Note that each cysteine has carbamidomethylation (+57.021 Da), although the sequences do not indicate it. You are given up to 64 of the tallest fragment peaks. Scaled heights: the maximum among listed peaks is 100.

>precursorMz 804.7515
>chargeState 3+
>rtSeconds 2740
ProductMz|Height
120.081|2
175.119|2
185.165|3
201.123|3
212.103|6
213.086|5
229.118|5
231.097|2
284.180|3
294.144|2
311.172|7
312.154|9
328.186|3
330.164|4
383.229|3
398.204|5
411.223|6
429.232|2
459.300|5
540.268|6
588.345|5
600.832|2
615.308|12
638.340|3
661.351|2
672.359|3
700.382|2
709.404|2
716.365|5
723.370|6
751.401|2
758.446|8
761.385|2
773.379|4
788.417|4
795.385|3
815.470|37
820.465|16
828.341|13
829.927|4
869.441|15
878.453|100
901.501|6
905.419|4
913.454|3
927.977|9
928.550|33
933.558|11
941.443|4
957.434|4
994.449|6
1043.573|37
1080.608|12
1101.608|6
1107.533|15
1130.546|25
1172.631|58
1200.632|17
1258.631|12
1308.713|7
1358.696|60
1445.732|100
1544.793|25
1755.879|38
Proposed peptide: ETVVEVPNVSWEDIGGLEGVKR, 99%
Monoisotopic mass: 2411.2333 Da; Explained intensity: 73%; Cleavages seen: 17 of 21; Order not shown by the fragments: E1-T2, G16-L17, G19-K21
What each peak is: 175.12 -> y1; 201.12 -> internal-TV; 212.10 -> internal-PN; 213.09 -> b2-H2O; 229.12 -> internal-VE; 231.10 -> b2; 311.17 -> internal-VPN; 312.15 -> b3-H2O; 328.19 -> internal-VVE; 330.16 -> b3; 398.20 -> internal-PNVS; 411.22 -> b4-H2O; 429.23 -> b4; 459.30 -> y4; 540.27 -> b5-H2O; 588.35 -> y5; 723.37 -> y13^2+; 758.45 -> y7; 815.47 -> y8; 829.93 -> y15^2+; 869.44 -> y16-H2O^2+; 878.45 -> y16^2+; 927.98 -> y17^2+; 928.55 -> y9; 1043.57 -> y10; 1172.63 -> y11; 1358.70 -> y12; 1445.73 -> y13; 1544.79 -> y14; 1755.88 -> y16

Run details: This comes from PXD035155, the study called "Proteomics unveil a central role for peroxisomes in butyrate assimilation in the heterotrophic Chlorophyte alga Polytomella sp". Sample source (organism): Polytomella sp. SAG 198.80. Recorded for this sample: strain: SAG 198.80; material: cells; medium: HBP medium with butyrate (1 gC/L); time: exponential growth phase. Cleavage enzyme: trypsin. Recorded on Q Exactive HF.